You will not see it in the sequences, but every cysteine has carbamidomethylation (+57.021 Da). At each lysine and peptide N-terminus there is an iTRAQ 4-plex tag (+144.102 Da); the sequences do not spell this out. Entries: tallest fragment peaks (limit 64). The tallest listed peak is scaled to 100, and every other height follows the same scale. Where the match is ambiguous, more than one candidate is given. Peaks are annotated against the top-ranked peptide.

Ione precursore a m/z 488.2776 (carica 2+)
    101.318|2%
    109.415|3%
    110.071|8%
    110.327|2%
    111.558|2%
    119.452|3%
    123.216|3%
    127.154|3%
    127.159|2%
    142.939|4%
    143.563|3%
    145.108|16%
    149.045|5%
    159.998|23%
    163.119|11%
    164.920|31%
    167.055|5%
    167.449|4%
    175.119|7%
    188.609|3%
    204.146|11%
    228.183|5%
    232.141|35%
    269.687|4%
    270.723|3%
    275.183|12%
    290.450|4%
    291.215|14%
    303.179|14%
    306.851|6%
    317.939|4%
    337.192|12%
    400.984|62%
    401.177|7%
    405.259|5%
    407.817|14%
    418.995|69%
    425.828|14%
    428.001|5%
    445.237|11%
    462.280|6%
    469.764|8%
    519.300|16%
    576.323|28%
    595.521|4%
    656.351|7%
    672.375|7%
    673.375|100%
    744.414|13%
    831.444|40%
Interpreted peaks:
291.215  y1
405.259  y2
462.280  y3
519.300  y4
576.323  y5
673.375  y6
337.192  y6++
744.414  y7
232.141  b1
303.179  b2
656.351  y6-NH3
204.146  a1
275.183  a2
145.108  whole tag
Suggested sequence: SAPGGGNK (99%)
Calculated mass: 974.5389 Da | Matched intensity: 42% | Backbone bonds with an ion: 7 of 7 | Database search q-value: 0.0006 | From protein: Nucleophosmin (Npm1, Q61937) | Taxon: Mus musculus | Neutral mass: 974.541 Da | Order not shown by the fragments: none

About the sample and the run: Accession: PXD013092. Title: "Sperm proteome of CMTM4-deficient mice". The sample was obtained from Mus musculus. Sample details: material: sperm; itraq mix: Cmtm4 knockout and wild type. For digestion, trypsin was used. Instrument: Q Exactive.